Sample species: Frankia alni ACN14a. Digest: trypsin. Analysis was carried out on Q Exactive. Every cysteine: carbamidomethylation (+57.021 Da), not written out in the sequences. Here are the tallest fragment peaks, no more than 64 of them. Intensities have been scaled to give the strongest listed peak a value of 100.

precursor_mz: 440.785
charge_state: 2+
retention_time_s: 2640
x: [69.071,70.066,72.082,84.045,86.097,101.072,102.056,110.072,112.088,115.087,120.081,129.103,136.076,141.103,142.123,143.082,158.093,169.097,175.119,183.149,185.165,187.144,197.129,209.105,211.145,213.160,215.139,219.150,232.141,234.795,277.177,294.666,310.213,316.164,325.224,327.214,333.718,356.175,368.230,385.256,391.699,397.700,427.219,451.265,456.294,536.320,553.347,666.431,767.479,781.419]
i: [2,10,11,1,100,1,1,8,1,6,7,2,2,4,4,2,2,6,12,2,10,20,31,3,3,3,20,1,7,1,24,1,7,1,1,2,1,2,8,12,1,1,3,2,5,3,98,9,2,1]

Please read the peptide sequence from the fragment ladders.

The precursor has m/z 440.785 and charge 2+, which gives a neutral mass of 879.555 Da.

y-ion ladder, read starting at the C-terminus, from H2O plus a proton (19.018):
y1 175.119: +156.101 = R
y3 385.256: +210.137 = possibly L/I + P (order not shown)
y4 456.294: +71.038 = A
y5 553.347: +97.053 = P
y6 666.431: +113.084 = L/I
y7 767.479: +101.048 = T
Difference between MH+ and the last y ion: 113.08 = L/I

Together the steps give LTLPA[gap 210.137]R, with each open stretch written as its mass. L is written for L/I.

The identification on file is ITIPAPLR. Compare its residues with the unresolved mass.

210.137: PL, 210.137 by calculation
The whole peptide comes to 879.554 Da, against 879.555 measured.

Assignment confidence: 99%
Peak labels: 86.10 (L/I immonium) | 553.35 (y5) | 197.13 (b2-H2O) | 277.18 (y5 2+) | 215.14 (b2) | 187.14 (a2) | 385.26 (y3) | 175.12 (y1) | 70.07 (P immonium) | 666.43 (y6) | 368.23 (y3-NH3) | 310.21 (b3-H2O) | 169.10 (int(PA)) | 456.29 (y4) | 141.10 (int(PA-CO)) | 211.15 (int(IP)) | 536.32 (y5-NH3) | 158.09 (y1-NH3) | 767.48 (y7) | 183.15 (int(IP-CO)) | 333.72 (y6 2+) | 112.09 (R-NH3 immonium)